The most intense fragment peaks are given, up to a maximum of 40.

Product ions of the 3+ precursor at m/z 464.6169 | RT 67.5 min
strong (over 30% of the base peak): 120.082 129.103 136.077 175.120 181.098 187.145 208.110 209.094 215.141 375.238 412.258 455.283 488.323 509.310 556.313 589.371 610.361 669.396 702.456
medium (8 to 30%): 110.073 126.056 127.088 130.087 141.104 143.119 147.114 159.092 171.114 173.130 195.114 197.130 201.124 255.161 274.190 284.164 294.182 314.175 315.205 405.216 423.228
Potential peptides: {"GK(cam)LEAIITPPPAK": 0.30, "(cam)-GKLEAIITPPPAK": 0.25, "GKLE(cam)AIITPPPAK": 0.10}
These differ only in where the modification sits.
Peak assignments (first sequence):
147.114	y1
315.205	y3
412.258	y4
509.310	y5
255.161	y5^2
610.361	y6
556.313	b5
669.396	b6
129.103	y1-H2O
130.087	y1-NH3
201.124	y2-NH3
314.175	internal-LEA

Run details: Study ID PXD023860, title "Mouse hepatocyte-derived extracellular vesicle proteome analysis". The sample comes from Mus musculus. EVs from 48 h serum-free AML12 conditioned medium by sequential centrifugation and double 100,000 g ultracentrifugation; Rapigest lysis, reduction, alkylation, trypsin digestion; nanoLC-MS/MS on Q Exactive, positive mode, top-10 DDA, m/z 400-1600. The sample: strain: AML12; material: extracellular vesicles from hepatocyte conditioned medium; genotype: wild type; medium: serum-free medium; time: 48 h conditioning; extract: ultracentrifugation EV pellet. The proteins underwent trypsin digestion. Instrument for these spectra: Q Exactive.